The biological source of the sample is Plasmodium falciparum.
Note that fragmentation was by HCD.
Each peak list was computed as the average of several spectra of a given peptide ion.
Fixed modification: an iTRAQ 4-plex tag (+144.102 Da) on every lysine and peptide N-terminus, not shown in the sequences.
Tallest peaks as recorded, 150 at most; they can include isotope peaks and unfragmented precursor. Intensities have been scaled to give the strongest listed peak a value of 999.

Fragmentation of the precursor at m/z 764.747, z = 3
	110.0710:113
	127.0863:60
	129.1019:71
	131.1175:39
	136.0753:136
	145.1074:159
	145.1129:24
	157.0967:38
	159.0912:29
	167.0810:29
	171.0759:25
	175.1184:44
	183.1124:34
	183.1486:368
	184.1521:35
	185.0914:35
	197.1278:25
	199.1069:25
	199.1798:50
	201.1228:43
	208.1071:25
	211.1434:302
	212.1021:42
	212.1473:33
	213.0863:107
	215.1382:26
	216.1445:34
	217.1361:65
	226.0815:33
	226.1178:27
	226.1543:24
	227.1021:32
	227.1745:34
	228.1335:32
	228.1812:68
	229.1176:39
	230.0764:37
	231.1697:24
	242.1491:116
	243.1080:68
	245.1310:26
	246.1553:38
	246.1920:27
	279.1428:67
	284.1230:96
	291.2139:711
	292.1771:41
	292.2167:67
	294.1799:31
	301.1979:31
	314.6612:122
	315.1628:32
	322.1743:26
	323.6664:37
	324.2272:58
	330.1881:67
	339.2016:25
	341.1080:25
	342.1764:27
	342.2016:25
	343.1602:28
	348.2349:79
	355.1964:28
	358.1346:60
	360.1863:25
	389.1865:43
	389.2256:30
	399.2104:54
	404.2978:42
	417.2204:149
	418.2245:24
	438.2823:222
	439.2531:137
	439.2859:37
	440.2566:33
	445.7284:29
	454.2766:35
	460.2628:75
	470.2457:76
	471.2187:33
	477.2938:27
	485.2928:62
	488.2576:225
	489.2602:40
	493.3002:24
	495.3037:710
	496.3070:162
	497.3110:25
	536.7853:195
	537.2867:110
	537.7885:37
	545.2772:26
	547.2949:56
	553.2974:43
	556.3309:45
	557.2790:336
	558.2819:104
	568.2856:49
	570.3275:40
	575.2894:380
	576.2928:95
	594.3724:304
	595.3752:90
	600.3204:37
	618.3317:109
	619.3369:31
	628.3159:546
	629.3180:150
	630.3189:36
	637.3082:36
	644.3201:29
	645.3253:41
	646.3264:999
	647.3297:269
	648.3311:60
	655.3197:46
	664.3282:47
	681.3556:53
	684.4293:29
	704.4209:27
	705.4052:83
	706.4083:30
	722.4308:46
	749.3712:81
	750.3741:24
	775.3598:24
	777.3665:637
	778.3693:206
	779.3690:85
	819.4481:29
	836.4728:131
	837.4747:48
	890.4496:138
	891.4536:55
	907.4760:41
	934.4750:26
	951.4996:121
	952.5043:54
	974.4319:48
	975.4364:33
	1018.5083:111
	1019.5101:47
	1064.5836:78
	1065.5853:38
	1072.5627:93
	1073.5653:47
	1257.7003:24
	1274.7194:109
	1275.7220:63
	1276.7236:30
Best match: AGGSASAMLQPLLDNQVGFK
Posterior probability: 99%
Modified residues: only the fixed ones; Matched intensity: 78%; Bonds covered: 17 of 19; Order not fixed by the main ion series: P11-L12
Fragment assignments:
129.1019,int VG-CO
145.1074,tag ion
157.0967,int VG
183.1486,int PL-CO
184.1521,int PL-CO iso1
199.1798,int LL-CO
201.1228,int LD-CO
211.1434,int PL
212.1473,int PL iso1
216.1445,b(1)
217.1361,int ML-CO
226.1178,int QP
227.1745,int LL
228.1335,int QV
229.1176,int LD
230.0764,int DN
242.1491,int LQ
243.1080,int NQ
245.1310,int ML
291.2139,y(1)
292.2167,y(1) iso1
324.2272,int PLL
330.1881,b(3)
339.2016,int LQP
342.1764,int NQV
342.2016,int LLD
343.1602,int LDN
358.1346,int DNQ
389.2256,a(4)
399.2104,b(4)-H2O
417.2204,b(4)
418.2245,b(4) iso1
438.2823,y(2)
439.2531,int PLLD
439.2859,y(2) iso1
440.2566,int PLLD iso1
460.2628,a(5)
470.2457,b(5)-H2O
471.2187,int LDNQ
477.2938,y(3)-H2O
488.2576,b(5)
489.2602,b(5) iso1
495.3037,y(3)
496.3070,y(3) iso1
497.3110,y(3) iso2
547.2949,a(6)
553.2974,int PLLDN
557.2790,b(6)-H2O
558.2819,b(6)-H2O iso1
575.2894,b(6)
576.2928,b(6) iso1
594.3724,y(4)
595.3752,y(4) iso1
618.3317,a(7)
619.3369,a(7) iso1
628.3159,b(7)-H2O
629.3180,b(7)-H2O iso1
630.3189,b(7)-H2O iso2
646.3264,b(7)
647.3297,b(7) iso1
648.3311,b(7) iso2
681.3556,int PLLDNQ
705.4052,y(5)-NH3
706.4083,y(5)-NH3 iso1
722.4308,y(5)
749.3712,a(8)
750.3741,a(8) iso1
777.3665,b(8)
778.3693,b(8) iso1
779.3690,b(8) iso2
819.4481,y(6)-NH3
836.4728,y(6)
837.4747,y(6) iso1
890.4496,b(9)
891.4536,b(9) iso1
934.4750,y(7)-NH3
951.4996,y(7)
952.5043,y(7) iso1
1018.5083,b(10)
1019.5101,b(10) iso1
1064.5836,y(8)
1065.5853,y(8) iso1
1257.7003,y(10)-NH3
1274.7194,y(10)
1275.7220,y(10) iso1
1276.7236,y(10) iso2